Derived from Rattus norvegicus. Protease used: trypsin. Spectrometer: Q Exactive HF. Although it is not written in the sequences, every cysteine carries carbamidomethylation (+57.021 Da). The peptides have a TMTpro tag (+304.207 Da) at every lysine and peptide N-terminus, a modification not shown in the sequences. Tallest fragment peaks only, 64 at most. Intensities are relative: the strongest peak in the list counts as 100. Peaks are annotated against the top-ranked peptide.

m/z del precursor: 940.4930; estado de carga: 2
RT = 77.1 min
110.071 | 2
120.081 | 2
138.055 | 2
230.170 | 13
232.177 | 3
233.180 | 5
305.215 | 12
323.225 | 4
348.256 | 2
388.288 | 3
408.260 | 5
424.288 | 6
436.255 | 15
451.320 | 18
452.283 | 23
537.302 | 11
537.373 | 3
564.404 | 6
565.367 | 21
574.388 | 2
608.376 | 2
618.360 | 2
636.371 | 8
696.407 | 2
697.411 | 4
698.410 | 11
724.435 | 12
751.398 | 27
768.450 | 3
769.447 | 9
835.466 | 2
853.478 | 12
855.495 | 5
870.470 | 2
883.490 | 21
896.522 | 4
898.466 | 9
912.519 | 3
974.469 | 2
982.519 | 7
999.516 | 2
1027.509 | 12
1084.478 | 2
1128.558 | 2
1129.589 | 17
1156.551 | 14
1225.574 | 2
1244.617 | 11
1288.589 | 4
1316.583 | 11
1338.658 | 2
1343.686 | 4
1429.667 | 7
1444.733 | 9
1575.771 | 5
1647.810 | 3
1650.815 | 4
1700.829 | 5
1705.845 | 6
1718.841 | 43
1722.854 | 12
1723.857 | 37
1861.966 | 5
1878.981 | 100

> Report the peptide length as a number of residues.
It has 10 residues.

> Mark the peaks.
120.081 -> imm(F), 305.215 -> tag ion, 408.260 -> a1, 436.255 -> b1, 451.320 -> y1, 537.302 -> b2, 564.404 -> y2, 608.376 -> a3, 618.360 -> b3-H2O, 636.371 -> b3, 724.435 -> y3, 751.398 -> b4, 835.466 -> y4-H2O, 853.478 -> y4, 870.470 -> a5, 898.466 -> b5, 982.519 -> y5, 999.516 -> a6, 1027.509 -> b6, 1128.558 -> a7, 1129.589 -> y6, 1156.551 -> b7, 1244.617 -> y7, 1288.589 -> a8, 1316.583 -> b8, 1343.686 -> y8, 1429.667 -> b9, 1444.733 -> y9

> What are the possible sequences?
1. MTVDFEECLK (99%)

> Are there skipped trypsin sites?
No.

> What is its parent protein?
Arf-GAP with coiled-coil, ANK repeat and PH domain-containing protein 2 (Acap2, Q5FVC7), residues 3 to 12.

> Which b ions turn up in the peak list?
b1, b2, b3, b4, b5, b6, b7, b8 and b9.